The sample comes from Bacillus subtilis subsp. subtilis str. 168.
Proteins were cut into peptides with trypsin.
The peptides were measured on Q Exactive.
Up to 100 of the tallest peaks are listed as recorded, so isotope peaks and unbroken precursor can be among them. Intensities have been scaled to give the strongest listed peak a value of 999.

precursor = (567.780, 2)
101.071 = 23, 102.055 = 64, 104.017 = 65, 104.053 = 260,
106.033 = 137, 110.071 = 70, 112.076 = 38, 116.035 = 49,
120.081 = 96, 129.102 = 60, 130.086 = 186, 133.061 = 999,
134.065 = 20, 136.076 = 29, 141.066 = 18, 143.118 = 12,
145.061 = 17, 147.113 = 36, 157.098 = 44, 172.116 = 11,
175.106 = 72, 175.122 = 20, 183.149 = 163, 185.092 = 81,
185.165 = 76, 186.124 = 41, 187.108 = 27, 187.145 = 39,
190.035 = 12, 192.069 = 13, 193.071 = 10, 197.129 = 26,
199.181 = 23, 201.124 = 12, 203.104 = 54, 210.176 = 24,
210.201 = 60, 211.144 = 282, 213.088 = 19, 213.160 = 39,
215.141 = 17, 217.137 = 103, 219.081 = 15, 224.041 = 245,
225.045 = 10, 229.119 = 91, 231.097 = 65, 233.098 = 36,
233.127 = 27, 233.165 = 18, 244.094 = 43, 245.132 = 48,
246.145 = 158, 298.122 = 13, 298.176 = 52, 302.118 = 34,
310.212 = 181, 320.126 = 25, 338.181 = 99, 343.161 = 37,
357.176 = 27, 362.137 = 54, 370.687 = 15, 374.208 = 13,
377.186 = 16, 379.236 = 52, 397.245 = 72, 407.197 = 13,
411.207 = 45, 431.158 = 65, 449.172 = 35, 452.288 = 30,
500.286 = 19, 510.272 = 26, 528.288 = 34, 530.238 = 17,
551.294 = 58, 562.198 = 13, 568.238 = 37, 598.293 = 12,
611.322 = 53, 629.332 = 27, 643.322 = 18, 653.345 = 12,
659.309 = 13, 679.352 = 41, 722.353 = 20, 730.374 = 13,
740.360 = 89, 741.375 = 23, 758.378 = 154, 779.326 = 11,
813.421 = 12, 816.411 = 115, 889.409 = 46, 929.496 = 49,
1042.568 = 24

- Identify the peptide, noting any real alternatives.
  PLVSMTEMLN (prob. 99%)

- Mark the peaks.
  * 102.055 = Imm-E
* 104.053 = Imm-M
* 116.035 = y1-17
* 133.061 = y1
* 134.065 = y1 M+1
* 183.149 = a2
* 185.165 = int LV-28
* 187.108 = int VS
* 203.104 = int TE-28
* 211.144 = b2
* 213.088 = int TE-18
* 213.160 = int LV
* 217.137 = int ML-28
* 219.081 = int SM
* 229.119 = y2-17
* 231.097 = int TE
* 233.098 = int MT
* 245.132 = int ML
* 246.145 = y2
* 302.118 = int SMT-18
* 310.212 = b3
* 320.126 = int SMT
* 362.137 = int MTE
* 377.186 = y3
* 379.236 = b4-18
* 397.245 = b4
* 449.172 = int SMTE
* 510.272 = b5-18
* 528.288 = b5
* 611.322 = b6-18
* 629.332 = b6
* 740.360 = b7-18
* 758.378 = b7
* 889.409 = b8

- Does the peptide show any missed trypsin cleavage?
  The peptide contains none.

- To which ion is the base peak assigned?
  It is y1 at m/z 133.061: the last residue (N), charge 1+.

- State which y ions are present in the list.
  y1, y2 and y3.

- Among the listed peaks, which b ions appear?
  b2, b3, b4, b5, b6, b7 and b8.